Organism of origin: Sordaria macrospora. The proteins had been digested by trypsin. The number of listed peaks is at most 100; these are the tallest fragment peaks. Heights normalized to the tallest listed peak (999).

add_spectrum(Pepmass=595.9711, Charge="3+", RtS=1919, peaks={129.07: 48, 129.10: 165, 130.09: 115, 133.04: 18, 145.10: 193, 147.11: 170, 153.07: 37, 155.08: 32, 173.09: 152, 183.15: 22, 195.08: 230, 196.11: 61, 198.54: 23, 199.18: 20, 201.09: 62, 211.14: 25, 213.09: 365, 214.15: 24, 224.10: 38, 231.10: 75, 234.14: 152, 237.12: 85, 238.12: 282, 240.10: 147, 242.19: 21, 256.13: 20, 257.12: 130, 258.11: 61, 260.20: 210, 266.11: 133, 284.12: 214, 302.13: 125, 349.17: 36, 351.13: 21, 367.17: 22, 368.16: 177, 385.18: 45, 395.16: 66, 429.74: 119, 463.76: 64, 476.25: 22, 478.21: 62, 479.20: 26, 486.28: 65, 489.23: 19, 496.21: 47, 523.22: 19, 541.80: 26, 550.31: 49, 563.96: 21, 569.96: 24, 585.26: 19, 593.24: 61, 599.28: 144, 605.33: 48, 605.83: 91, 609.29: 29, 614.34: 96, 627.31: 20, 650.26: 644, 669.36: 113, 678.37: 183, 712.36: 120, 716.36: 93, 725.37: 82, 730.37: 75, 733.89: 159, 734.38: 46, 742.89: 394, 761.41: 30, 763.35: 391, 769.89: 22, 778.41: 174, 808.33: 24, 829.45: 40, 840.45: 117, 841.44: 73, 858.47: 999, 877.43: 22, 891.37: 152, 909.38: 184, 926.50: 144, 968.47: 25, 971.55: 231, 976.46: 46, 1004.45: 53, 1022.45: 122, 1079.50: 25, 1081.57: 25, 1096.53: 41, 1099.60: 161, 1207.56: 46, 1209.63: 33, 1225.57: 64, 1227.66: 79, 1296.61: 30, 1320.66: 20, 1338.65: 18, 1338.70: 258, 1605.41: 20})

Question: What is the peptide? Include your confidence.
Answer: [Acetyl]-STAEQQQLPSREELK
Confidence: 0.99
Runners-up: -

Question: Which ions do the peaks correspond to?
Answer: {"y7": 858.47, "y12 2+": 742.89, "b2-H2O": 213.09, "y11-NH3": 1338.70, "y8": 971.55, "b3-H2O": 284.12, "y2": 260.20, "internal-TA-CO": 145.10, "y11 2+": 678.37, "y13 2+": 778.41, "y1": 147.11, "y1-H2O": 129.10, "y9": 1099.60, "y12-H2O 2+": 733.89, "internal-TA": 173.09, "internal-EQ-H2O": 240.10, "internal-PSREE": 599.28, "internal-QQ": 257.12, "b3": 302.13, "internal-PSREEL": 712.36, "y7 2+": 429.74, "y7-H2O": 840.45, "y1-NH3": 130.09, "y11-H2O 2+": 669.36, "y10 2+": 614.34, "y10-NH3 2+": 605.83, "y10": 1227.66, "b2": 231.10, "y7-NH3": 841.44, "y8 2+": 486.28, "internal-AE": 201.09, "internal-EQ": 258.11, "y9 2+": 550.31, "y10-H2O 2+": 605.33, "y12-NH3 2+": 734.38, "internal-QQQ": 385.18, "internal-TA-H2O": 155.08, "y6": 761.41, "y9-NH3 2+": 541.80, "internal-LP": 211.14, "y13-NH3 2+": 769.89, "internal-LP-CO": 183.15, "y2-H2O": 242.19}

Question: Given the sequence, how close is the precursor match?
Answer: Computed m/z 595.9708, giving +0.6 ppm error.

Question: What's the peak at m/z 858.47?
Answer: Peak m/z 858.47 -> y7: the last 7 residues (PSREELK), charge 1+.